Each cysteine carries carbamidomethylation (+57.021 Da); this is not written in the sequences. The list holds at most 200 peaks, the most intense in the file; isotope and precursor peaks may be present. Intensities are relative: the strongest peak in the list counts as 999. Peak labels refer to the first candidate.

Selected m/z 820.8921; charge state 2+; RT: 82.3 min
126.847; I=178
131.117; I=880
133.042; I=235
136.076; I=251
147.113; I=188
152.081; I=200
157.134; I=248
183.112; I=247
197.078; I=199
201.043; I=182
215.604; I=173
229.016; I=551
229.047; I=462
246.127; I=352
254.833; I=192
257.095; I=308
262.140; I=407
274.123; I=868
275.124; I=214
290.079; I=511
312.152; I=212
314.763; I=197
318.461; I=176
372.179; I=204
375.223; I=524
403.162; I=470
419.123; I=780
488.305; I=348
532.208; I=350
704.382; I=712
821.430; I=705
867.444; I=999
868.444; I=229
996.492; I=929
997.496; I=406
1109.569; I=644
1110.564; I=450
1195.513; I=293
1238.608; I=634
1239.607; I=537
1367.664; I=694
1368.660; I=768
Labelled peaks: [(867.444, "y7"), (996.492, "y8"), (274.123, "b2"), (419.123, "internal CEE"), (1368.660, "y11 iso1"), (704.382, "y6"), (1367.664, "y11"), (1109.569, "y9"), (1238.608, "y10"), (1239.607, "y10 iso1"), (375.223, "y3"), (290.079, "internal CE"), (403.162, "b3"), (1110.564, "y9 iso1"), (262.140, "y2"), (997.496, "y8 iso1"), (246.127, "a2"), (532.208, "b4"), (488.305, "y4"), (136.076, "immonium Y"), (133.042, "immonium C(cam)"), (868.444, "y7 iso1"), (275.124, "b2 iso1"), (147.113, "y1")]
Ranked matches:
#1 LCEELEYSELLDK: 99%
Chemical formula: C71H113N15O27S; Precursor error: +2.8 ppm; From protein: Oxysterol-binding protein-related protein 3 (OSBPL3, Q9H4L5); Residues: 559-571; Taxon: Homo sapiens; Observed mass: 1639.770 Da; Order taken from the database: L1-C2, S8-E9

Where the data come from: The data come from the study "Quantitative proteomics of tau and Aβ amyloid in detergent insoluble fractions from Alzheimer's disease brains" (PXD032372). The sample is from Homo sapiens. Sample details: material: frontal cortex; clinical group: Alzheimer's disease. Digestion enzyme: trypsin. These are HCD spectra acquired on Orbitrap Eclipse.